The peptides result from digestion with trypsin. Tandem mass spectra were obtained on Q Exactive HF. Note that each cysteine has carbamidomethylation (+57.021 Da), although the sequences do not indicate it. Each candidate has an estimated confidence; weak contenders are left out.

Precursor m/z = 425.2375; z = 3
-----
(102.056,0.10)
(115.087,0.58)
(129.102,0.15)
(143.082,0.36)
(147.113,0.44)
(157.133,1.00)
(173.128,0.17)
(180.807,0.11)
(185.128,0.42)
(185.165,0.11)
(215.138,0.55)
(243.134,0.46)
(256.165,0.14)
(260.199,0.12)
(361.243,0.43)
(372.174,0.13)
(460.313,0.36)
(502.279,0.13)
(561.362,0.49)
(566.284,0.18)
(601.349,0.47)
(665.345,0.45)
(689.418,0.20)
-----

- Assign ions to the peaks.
  147.113 → y1+ +K
260.199 → y2+ +L
361.243 → y3+ +T
460.313 → y4+ +V
561.362 → y5+ +T
689.418 → y7+ +GA
143.082 → b2+ +AA
256.165 → b3+ +L
129.102 → y1-H2O+
115.087 → a2+
157.133 → internal AL-CO
185.128 → internal AL
215.138 → internal TL
243.134 → internal LE
372.174 → internal LEE
102.056 → Imm-E

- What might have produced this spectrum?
  AALEEAGATVTLK
Estimated probability: 99%
Alternatives: none

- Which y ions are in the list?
  y1, y2, y3, y4, y5 and y7.

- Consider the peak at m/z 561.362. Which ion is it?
  m/z 561.362 is labelled y5+, which refers to the last 5 residues (TVTLK), charge 1+.